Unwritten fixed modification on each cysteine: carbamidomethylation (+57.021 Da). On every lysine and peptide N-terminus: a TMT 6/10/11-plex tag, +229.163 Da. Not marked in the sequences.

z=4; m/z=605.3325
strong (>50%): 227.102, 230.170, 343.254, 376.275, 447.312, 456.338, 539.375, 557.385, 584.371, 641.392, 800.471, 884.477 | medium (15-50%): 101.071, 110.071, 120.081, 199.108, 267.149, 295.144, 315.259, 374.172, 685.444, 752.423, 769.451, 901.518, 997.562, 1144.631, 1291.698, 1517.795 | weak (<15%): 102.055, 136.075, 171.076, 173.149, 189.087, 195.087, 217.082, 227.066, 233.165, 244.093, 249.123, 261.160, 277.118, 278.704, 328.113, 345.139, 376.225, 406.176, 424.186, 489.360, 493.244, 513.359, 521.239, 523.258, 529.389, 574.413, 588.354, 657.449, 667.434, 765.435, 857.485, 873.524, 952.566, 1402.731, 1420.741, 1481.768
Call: ILTQDTPEFFIDQGHAK (prob. 0.99)
Mods: only the fixed ones | Elemental formula: C105[13C]8H174N24[15N]2O32 | Theoretical neutral mass: 2417.2997 Da | Bond coverage: 16 of 16 | Measured neutral mass: 2417.301 Da | Order not shown by the fragments: none
Peaks accounted for: {"101.071": "immonium Q", "102.055": "immonium E", "110.071": "immonium H", "120.081": "immonium F", "189.087": "int DT-28", "195.087": "int GH", "199.108": "int TP", "217.082": "int DT", "227.102": "int PE", "230.170": "tag ion", "233.165": "int FI-28", "244.093": "int QD", "249.123": "int EF-28", "261.160": "int FI", "267.149": "int FF-28", "277.118": "int EF", "295.144": "int FF", "315.259": "a1", "343.254": "b1", "345.139": "int TQD", "374.172": "int PEF", "376.275": "y1", "406.176": "int EFF-18", "424.186": "int EFF", "447.312": "y2", "456.338": "b2", "521.239": "int PEFF", "523.258": "int FFID", "529.389": "a3", "539.375": "b3-18", "557.385": "b3", "584.371": "y3", "641.392": "y4", "657.449": "a4", "667.434": "b4-18", "685.444": "b4", "752.423": "y5-17", "769.451": "y5", "800.471": "b5", "873.524": "a6", "884.477": "y6", "901.518": "b6", "997.562": "y7", "1144.631": "y8", "1291.698": "y9", "1402.731": "y10-18", "1420.741": "y10", "1517.795": "y11"}

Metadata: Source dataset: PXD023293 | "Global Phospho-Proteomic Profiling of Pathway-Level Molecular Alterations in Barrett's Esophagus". The analysed material came from Homo sapiens. The sample: material: esophageal biopsy; multiplexed: Barrett's esophagus, paired adjacent normal and non-Barrett's control biopsies. Protease: trypsin. Instrument used: Q Exactive HF-X. Charge deconvolution was applied to those fragments whose charge was readable.